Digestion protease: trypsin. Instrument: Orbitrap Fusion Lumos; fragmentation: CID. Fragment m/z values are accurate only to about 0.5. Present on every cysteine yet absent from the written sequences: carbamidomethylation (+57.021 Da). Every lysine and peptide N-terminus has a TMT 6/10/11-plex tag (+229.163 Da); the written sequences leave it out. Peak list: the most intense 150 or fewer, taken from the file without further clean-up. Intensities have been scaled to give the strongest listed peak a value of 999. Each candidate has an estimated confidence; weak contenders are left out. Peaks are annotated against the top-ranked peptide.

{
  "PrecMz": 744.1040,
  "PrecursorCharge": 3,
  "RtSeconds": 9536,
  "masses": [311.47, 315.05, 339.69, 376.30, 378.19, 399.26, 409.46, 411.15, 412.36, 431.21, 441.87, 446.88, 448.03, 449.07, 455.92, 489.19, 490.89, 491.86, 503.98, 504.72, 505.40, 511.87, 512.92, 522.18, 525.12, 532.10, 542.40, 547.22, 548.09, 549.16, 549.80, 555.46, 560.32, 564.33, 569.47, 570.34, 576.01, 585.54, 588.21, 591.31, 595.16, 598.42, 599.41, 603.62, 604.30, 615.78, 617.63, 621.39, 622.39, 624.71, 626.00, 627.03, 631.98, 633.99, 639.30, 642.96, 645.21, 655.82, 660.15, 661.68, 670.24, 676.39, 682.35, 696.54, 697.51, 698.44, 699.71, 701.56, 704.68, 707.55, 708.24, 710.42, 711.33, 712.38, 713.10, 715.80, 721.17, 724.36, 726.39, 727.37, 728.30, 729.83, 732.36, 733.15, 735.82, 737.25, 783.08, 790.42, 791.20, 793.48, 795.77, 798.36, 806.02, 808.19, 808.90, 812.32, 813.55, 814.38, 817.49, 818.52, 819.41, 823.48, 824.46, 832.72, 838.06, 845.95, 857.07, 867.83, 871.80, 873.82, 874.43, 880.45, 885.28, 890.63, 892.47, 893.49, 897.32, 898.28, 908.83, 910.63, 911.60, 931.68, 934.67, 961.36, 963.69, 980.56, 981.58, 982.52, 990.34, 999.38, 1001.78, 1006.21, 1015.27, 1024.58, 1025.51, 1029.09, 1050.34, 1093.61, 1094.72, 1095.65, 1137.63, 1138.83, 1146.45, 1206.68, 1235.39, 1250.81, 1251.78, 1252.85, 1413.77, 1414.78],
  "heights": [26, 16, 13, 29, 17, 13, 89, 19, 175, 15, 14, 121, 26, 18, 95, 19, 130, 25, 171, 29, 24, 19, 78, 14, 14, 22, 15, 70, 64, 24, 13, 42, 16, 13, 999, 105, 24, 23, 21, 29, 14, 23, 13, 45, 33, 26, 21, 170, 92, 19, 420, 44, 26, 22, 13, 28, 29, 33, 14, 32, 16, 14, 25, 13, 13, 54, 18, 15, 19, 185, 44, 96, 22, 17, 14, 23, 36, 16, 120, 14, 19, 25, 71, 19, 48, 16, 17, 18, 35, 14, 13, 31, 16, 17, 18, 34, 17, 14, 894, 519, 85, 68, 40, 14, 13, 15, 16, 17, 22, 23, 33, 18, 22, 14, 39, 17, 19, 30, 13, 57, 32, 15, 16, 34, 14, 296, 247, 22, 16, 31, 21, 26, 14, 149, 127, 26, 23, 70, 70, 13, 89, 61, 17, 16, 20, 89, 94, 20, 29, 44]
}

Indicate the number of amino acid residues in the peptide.
Residues: 17.

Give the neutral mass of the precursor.
In daltons, 2229.290, from (m/z − 1.00728) × 3.

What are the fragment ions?
621.39 = y5 | 817.49 = y7 +PV | 409.46 = y7++ | 980.56 = y8 +Y | 490.89 = y8++ | 1093.61 = y9 +L | 710.42 = b4 | 823.48 = b5 +L | 412.36 = b5++ | 455.92 = b6++ +S | 1024.58 = b7 +N | 1137.63 = b8 +L | 569.47 = b8++ | 1250.81 = b9 +L | 626.00 = b9++ | 1413.77 = b10 +Y | 707.55 = b10++ | 622.39 = y5 iso1 | 711.33 = b4 iso1 | 818.52 = y7 iso1 | 824.46 = b5 iso1

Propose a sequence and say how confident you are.
AFVYLSNLLYPVPLVHR
ID confidence: 99%
Could also be: nothing close

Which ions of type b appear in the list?
b4, b5, b6, b7, b8, b9 and b10.

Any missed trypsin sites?
None.

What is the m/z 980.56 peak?
Peak at m/z 980.56, assigned y8: the last 8 residues (YPVPLVHR), charge 1+.